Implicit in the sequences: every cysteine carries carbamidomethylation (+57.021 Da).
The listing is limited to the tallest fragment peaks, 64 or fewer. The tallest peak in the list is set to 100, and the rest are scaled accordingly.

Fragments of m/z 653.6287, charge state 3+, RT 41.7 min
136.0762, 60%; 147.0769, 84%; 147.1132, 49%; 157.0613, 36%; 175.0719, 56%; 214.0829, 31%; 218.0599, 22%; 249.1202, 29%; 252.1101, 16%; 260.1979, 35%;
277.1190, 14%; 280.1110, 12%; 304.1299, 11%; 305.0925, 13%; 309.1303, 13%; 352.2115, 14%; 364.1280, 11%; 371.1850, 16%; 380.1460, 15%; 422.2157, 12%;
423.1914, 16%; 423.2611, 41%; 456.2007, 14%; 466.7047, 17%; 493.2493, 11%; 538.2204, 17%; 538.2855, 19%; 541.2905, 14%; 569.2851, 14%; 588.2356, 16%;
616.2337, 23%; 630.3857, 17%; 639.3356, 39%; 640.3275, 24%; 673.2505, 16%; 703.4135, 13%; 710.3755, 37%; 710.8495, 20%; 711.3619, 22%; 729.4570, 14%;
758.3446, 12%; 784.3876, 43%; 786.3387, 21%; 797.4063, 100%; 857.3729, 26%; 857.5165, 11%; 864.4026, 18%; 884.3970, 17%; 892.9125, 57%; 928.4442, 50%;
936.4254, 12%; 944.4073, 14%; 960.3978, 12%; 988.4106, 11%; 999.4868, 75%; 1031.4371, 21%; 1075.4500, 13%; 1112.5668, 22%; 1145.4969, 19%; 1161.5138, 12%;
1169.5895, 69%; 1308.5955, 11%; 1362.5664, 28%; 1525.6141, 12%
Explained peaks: imm. Y at 136.0762 | a2 at 147.0769 | y1 at 147.1132 | b2-H2O at 157.0613 | b2 at 175.0719 | b3-H2O at 214.0829 | internal GC at 218.0599 | internal GGH at 252.1101 | y2 at 260.1979 | internal SGC at 305.0925 | internal GGHG at 309.1303 | internal TDY at 380.1460 | y3 at 423.2611 | y4 at 538.2855 | y5 at 639.3356 | y6 at 710.3755 | y14^2 at 710.8495 | y15^2 at 784.3876 | y7 at 797.4063 | y16^2 at 864.4026 | y17-NH3^2 at 884.3970 | y17^2 at 892.9125 | y8 at 928.4442 | y18^2 at 936.4254 | b10 at 960.3978 | y9 at 999.4868 | b11 at 1031.4371 | y10 at 1112.5668 | y11 at 1169.5895
Rank 1: SSGCFGGHGLAMSATDYIK
Assignment confidence: high
Molecular formula: C83H127N23O28S2
Monoisotopic mass: 1957.8662 Da
Matched intensity: 66%
Bond coverage: 16 of 18
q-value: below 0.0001
Protein: Beta-lactamase-related domain-containing protein (FUG_LOCUS18735, A0A2H3GP30)
Location: 250-268
Order not fixed by the main ion series: G6-H8

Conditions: Sample origin: Fusarium graminearum. Recorded for this sample: extract: stress granule-enriched fraction. enzyme=trypsin. Spectrometer: Q Exactive.